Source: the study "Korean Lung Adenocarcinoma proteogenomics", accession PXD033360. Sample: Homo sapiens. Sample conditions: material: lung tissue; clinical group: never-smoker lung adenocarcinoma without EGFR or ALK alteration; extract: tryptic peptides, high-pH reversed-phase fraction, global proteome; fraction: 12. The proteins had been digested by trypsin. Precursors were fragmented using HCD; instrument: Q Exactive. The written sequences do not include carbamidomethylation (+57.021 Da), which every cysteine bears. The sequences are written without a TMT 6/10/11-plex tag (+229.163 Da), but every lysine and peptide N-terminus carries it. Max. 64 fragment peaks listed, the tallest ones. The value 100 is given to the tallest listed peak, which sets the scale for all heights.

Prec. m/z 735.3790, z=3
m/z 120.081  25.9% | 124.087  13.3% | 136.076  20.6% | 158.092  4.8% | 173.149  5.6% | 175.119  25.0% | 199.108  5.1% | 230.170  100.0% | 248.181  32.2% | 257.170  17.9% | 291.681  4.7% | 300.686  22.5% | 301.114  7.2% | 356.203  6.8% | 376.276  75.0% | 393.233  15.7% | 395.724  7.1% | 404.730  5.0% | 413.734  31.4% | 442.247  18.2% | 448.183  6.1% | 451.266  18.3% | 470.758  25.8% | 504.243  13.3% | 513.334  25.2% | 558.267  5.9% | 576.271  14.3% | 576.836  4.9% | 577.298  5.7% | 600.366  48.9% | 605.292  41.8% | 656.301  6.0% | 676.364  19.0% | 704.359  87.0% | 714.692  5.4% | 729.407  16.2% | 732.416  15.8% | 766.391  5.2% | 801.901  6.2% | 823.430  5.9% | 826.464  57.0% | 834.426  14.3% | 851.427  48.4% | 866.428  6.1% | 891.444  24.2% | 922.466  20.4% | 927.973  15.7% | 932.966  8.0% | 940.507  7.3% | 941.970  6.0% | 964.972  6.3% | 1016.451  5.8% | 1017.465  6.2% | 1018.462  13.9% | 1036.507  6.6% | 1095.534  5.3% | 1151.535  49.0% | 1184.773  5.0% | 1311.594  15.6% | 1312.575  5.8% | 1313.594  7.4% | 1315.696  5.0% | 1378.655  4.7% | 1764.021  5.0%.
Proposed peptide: NCTVFANDLNPESHK
Match confidence: near certain, 99%
Elemental formula: C89[13C]8H152N24[15N]2O30S
Calculated mass: 2203.1097 Da
Explained intensity: 67%
Protein match: tRNA (guanine(37)-N(1))-methyltransferase (TRMT5, Q32P41)
Residues: 320-334
Taxon: Homo sapiens
Peak labels: 120.08 (Imm-F) | 230.17 (whole tag) | 257.17 (y2 2+) | 291.68 (y3-H2O 2+) | 300.69 (y3 2+) | 301.11 (internal AND) | 356.20 (y4-H2O 2+) | 376.28 (y1) | 404.73 (y5-H2O 2+) | 413.73 (y5 2+) | 448.18 (internal FAND) | 470.76 (y6 2+) | 504.24 (b2) | 513.33 (y2) | 577.30 (a3) | 600.37 (y3) | 605.29 (b3) | 676.36 (a4) | 704.36 (b4) | 729.41 (y4) | 823.43 (a5) | 826.46 (y5) | 851.43 (b5) | 922.47 (b6) | 940.51 (y6) | 1036.51 (b7) | 1151.54 (b8) | 1378.66 (b10)